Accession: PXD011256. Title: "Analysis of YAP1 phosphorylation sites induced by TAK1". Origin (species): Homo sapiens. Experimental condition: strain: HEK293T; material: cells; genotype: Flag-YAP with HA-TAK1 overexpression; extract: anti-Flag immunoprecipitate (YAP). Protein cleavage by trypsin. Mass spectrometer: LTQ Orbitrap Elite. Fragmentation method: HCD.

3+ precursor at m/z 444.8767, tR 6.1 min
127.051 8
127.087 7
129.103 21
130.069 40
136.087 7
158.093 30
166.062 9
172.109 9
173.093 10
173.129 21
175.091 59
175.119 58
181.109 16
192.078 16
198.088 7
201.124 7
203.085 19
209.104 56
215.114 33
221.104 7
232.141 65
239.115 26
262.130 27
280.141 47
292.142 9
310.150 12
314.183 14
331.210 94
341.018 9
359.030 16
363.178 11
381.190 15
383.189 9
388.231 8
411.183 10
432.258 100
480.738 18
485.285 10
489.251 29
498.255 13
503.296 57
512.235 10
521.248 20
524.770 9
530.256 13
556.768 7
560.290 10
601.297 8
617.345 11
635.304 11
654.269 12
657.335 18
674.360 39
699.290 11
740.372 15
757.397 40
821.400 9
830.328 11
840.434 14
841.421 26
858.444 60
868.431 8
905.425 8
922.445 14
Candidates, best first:
  MAAHTM(ox)GNATVGR: high, 99%
Elemental formula: C52H89N19O18S2
Theoretical neutral mass: 1331.6074 Da
Mass error: +0.6 ppm
Bonds covered: 12 of 12
Source protein: Lamina-associated polypeptide 2, isoform alpha (TMPO, P42166)
Location: 638-650
Precursor neutral mass: 1331.608 Da
Fragment assignments:
127.051 8 n/a
127.087 7 n/a
129.103 21 n/a
130.069 40 n/a
136.087 7 n/a
158.093 30 y1-NH3
166.062 9 n/a
172.109 9 n/a
173.093 10 int AT
173.129 21 int TV-CO
175.091 59 a2
175.119 58 y1
181.109 16 int AH-CO
192.078 16 n/a
198.088 7 n/a
201.124 7 int TV
203.085 19 b2
209.104 56 int AH
215.114 33 y2-NH3
221.104 7 int HT-H2O
232.141 65 y2
239.115 26 int HT
262.130 27 n/a
280.141 47 int AAH
292.142 9 int AHT-H2O
310.150 12 int AHT
314.183 14 y3-NH3
331.210 94 y3
341.018 9 n/a
359.030 16 n/a
363.178 11 n/a
381.190 15 int AAHT
383.189 9 a4
388.231 8 n/a
411.183 10 b4
432.258 100 y4
480.738 18 n/a
485.285 10 y5-H2O
489.251 29 n/a
498.255 13 y10-CH4SO++
503.296 57 y5
512.235 10 b5
521.248 20 y10-H2O++
524.770 9 n/a
530.256 13 y10++
556.768 7 y11-H2O++
560.290 10 n/a
601.297 8 y12++
617.345 11 y6
635.304 11 n/a
654.269 12 n/a
657.335 18 y7-NH3
674.360 39 y7
699.290 11 n/a
740.372 15 n/a
757.397 40 y8-CH4SO
821.400 9 y8
830.328 11 b8
840.434 14 n/a
841.421 26 n/a
858.444 60 y9-CH4SO
868.431 8 n/a
905.425 8 y9-NH3
922.445 14 y9